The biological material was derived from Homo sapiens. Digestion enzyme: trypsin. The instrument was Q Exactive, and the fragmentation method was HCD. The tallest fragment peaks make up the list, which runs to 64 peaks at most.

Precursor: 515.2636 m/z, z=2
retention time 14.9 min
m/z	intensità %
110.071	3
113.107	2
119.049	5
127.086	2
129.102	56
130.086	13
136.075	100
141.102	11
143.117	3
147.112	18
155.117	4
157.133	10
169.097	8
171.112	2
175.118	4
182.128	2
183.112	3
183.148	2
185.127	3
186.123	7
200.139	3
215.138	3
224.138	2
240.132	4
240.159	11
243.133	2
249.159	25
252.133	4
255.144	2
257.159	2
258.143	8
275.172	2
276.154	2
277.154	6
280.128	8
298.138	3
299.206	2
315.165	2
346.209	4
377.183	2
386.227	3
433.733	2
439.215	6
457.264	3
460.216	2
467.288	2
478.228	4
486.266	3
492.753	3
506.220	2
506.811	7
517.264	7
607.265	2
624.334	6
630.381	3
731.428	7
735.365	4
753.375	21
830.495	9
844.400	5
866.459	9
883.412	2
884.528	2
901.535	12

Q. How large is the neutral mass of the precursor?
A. 1028.513 Da; that is (m/z − 1.00728) times 2.

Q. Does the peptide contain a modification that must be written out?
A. Affirmative: carbamidomethylation on K4.

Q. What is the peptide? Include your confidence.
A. YLEK(+57.02)YEK
Chance of being right: 90%
Lower-ranked matches: none

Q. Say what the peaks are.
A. 147.112 y1; 276.154 y2; 439.215 y3; 624.334 y4; 753.375 y5; 866.459 y6; 433.733 y6 2+; 277.154 b2; 883.412 b6; 129.102 y1-H2O; 130.086 y1-NH3; 258.143 y2-H2O; 735.365 y5-H2O; 249.159 a2; 215.138 internal LE-CO; 243.133 internal LE; 315.165 internal EK(+57.02); 460.216 internal EK(+57.02)Y-H2O; 478.228 internal EK(+57.02)Y; 136.075 immonium Y